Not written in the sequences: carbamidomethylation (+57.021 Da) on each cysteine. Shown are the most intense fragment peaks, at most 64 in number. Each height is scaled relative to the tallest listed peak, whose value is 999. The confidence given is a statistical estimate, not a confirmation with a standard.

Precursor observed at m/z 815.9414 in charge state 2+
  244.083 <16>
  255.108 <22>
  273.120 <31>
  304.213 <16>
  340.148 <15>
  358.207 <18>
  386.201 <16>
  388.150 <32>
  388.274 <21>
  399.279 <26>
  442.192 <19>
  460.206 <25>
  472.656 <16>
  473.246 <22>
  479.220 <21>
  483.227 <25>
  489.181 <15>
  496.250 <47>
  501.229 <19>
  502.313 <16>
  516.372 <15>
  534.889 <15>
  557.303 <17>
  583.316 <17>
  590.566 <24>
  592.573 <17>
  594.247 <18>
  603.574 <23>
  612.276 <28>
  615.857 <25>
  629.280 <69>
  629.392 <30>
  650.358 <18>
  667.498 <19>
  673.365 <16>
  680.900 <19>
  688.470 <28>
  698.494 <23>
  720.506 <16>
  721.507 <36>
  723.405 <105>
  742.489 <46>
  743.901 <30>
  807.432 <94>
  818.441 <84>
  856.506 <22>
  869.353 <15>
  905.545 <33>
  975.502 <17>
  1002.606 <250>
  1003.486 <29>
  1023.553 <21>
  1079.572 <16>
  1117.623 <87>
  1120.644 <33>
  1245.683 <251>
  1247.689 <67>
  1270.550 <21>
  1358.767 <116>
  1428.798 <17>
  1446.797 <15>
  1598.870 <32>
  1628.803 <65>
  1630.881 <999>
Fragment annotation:
- 629.392: y(5)
- 742.489: y(6) +L
- 905.545: y(7) +Y
- 1002.606: y(8) +P
- 1117.623: y(9) +D
- 1245.683: y(10) +Q
- 1358.767: y(11) +L
- 723.405: y(12) 2+ +S
- 273.120: b(3) +GQS
- 386.201: b(4) +L
- 629.280: b(6) +QD
- 1428.798: y(12)-NH3
- 255.108: b(3)-H2O
- 496.250: b(5)-H2O
- 358.207: a(4)
- 807.432: prec-NH3 2+
- 1630.881: prec
Ranked matches:
1. GQSLQDPYLNVLRK: 99%
Calculated monoisotopic mass: 1629.8839 Da | Precursor error: -9.6 ppm | Explained intensity: 66% | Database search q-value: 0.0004 | Precursor neutral mass: 1629.868 Da

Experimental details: The peptides come from proteins digested with trypsin. MS used: timsTOF Pro.